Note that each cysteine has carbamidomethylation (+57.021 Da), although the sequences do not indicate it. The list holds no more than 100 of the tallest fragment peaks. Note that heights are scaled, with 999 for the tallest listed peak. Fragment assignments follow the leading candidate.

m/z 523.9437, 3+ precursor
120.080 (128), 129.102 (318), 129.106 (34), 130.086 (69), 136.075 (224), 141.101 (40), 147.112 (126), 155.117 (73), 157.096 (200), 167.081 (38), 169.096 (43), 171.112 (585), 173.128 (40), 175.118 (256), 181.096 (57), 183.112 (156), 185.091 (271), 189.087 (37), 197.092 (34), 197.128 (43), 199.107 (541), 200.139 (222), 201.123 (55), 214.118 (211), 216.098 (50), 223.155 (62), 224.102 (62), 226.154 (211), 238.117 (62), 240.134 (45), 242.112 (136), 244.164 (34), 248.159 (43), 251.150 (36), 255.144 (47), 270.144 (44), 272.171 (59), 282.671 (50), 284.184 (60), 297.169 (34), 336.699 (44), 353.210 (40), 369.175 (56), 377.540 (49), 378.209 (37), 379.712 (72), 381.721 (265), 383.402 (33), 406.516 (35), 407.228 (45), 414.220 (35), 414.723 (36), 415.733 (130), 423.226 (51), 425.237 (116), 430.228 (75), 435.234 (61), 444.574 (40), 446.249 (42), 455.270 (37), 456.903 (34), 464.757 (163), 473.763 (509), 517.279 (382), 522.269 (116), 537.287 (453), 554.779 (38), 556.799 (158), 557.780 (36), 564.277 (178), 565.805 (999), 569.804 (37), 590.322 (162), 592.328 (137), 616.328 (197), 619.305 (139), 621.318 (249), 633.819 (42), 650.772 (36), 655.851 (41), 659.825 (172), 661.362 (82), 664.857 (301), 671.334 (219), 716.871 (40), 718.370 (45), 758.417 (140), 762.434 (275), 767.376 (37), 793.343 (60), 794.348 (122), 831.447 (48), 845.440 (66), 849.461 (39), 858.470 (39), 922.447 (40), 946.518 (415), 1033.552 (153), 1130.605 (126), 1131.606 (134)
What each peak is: [(171.11, "internal PT-CO"), (199.11, "internal PT"), (473.76, "y8^2+"), (537.29, "y4"), (946.52, "y8"), (664.86, "y12^2+"), (762.43, "y6"), (185.09, "internal PS"), (381.72, "y6^2+"), (175.12, "y1"), (214.12, "a2"), (226.15, "internal PK"), (157.10, "internal PS-CO"), (616.33, "y11^2+"), (464.76, "y8-H2O^2+"), (1033.55, "y9"), (242.11, "b2"), (425.24, "y7^2+"), (224.10, "b2-H2O"), (181.10, "internal PT-H2O"), (369.18, "internal PSPS"), (831.45, "y7-H2O"), (197.13, "internal VP"), (655.85, "y12-H2O^2+"), (849.46, "y7"), (167.08, "internal PS-H2O")]
Leading candidate: [+27.9949]-NVPTPSPSPKPQHR
Match confidence: strong, 85%
Formula: C68H108N22O21; Monoisotopic mass: 1568.8059 Da; Precursor error: +2.1 ppm; Intensity explained: 44%; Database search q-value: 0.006; Protein: Fatty acid elongase 2 (ELO2, P25358); Observed mass: 1568.809 Da; Order not fixed by the main ion series: N1-V2, T4-P5, P9-K10, P11-H13

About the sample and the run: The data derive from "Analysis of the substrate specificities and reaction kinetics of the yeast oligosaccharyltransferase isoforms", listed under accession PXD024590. Sample: Saccharomyces cerevisiae. Immunopurified OST complexes (Ost4-1D4 tag) digested by FASP with trypsin; for site occupancy, peptides deglycosylated with EndoH; C18 ZipTip desalting; nanoLC C18 on Q Exactive, HCD data-dependent MS/MS (400–2000 m/z for occupancy, 800–2000 m/z for glycoprofiling). Conditions of this sample: strain: BY4742 derivative; material: purified oligosaccharyltransferase complex; genotype: OST3 complex only (ost6 deletion, OST3 overexpression, OST4-1D4 tag); extract: tryptic peptides, EndoH deglycosylated. Peptides were generated by digestion with trypsin. Peptides were fragmented with HCD and the spectra were recorded on Q Exactive.